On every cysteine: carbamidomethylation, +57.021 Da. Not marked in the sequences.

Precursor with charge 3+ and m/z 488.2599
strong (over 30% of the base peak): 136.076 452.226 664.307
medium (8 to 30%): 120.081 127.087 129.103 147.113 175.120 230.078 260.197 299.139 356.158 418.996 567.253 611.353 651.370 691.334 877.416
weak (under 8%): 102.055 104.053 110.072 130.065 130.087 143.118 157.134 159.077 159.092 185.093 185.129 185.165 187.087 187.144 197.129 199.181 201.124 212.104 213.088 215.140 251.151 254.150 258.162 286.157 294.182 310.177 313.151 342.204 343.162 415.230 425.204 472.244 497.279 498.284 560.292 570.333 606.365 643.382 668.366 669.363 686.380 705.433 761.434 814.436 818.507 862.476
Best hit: K[+43.0058]SGVLTGLPDGYGR
Certainty: 35%
Fragment ions: 136.076 -> imm(Y); 159.077 -> internal TG; 175.120 -> y1; 185.093 -> internal PD-CO; 187.144 -> internal LT-CO; 197.129 -> internal LT-H2O; 213.088 -> internal PD; 215.140 -> internal LT; 299.139 -> b3-NH3; 415.230 -> b4; 452.226 -> y4; 497.279 -> b10-H2O²⁺; 567.253 -> y5; 611.353 -> b6-H2O; 664.307 -> y6; 668.366 -> b7-H2O; 669.363 -> b7-NH3; 686.380 -> b7

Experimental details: The sample derives from Enterobacter cloacae. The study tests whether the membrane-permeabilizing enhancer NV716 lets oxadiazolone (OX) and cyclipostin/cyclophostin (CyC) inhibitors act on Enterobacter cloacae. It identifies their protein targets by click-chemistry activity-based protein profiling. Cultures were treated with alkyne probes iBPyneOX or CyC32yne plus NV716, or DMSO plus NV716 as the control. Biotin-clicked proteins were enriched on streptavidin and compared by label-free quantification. The sample: strain: ATCC 23355; material: cell lysate; extract: streptavidin enrichment of click-labelled proteins. Enzyme used for proteolysis: trypsin. The mass spectrometer used for acquisition was Q Exactive Plus. Charge deconvolution was applied to those fragments whose charge was readable.